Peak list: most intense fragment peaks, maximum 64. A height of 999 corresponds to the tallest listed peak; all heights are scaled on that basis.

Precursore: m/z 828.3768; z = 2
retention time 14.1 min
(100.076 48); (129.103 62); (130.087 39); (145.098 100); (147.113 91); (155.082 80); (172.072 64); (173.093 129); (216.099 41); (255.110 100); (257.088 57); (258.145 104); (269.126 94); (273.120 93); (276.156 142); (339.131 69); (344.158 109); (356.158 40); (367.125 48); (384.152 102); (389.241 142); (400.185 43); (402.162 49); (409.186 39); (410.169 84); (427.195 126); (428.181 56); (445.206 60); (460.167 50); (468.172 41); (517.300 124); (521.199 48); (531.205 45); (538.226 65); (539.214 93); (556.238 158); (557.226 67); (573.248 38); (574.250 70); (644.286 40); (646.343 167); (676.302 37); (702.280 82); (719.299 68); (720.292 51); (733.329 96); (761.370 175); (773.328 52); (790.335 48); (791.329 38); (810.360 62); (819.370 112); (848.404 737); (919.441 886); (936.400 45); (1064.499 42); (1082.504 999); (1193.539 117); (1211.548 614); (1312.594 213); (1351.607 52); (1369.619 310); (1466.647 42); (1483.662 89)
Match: ATNGTEYASDEQIEK (prob. 0.99)
Mods: none
Explained intensity: 86%
Bonds covered: 13 of 14
Precursor neutral mass: 1654.739 Da
Peaks accounted for: y1-H2O+ = 129.103, y1-NH3+ = 130.087, a2+ = 145.098, y1+ = 147.113, b2-H2O+ = 155.082, int(NG) = 172.072, b2+ = 173.093, int(TN) = 216.099, int(TNG-H2O) = 255.110, y2-H2O+ = 258.145, b3-H2O+ = 269.126, int(TNG) = 273.120, y2+ = 276.156, b4+ = 344.158, y3+ = 389.241, int(NGTE) = 402.162, b5-H2O+ = 427.195, b5-NH3+ = 428.181, b5+ = 445.206, int(SDEQ) = 460.167, y4+ = 517.300, b6-H2O+ = 556.238, b6-NH3+ = 557.226, b6+ = 574.250, y5+ = 646.343, y12-H2O++ = 676.302, b7-H2O+ = 719.299, b7-NH3+ = 720.292, y13-H2O++ = 733.329, y6+ = 761.370, b8-H2O+ = 790.335, b8-NH3+ = 791.329, p-H2O++ = 819.370, y7+ = 848.404, y8+ = 919.441, y9-H2O+ = 1064.499, y9+ = 1082.504, y10-H2O+ = 1193.539, y10+ = 1211.548, y11+ = 1312.594, y12-H2O+ = 1351.607, y12+ = 1369.619, y13-NH3+ = 1466.647, y13+ = 1483.662

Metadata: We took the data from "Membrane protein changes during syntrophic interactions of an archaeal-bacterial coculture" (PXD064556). Species listed for the study: Nitratidesulfovibrio vulgaris str. Hildenborough and Methanococcus maripaludis S2. Sample conditions: material: whole cells; medium: CCMA medium, anaerobic, 37 °C; time: stationary phase. Protease for the digest: trypsin. These are HCD spectra acquired on Orbitrap Exploris 480.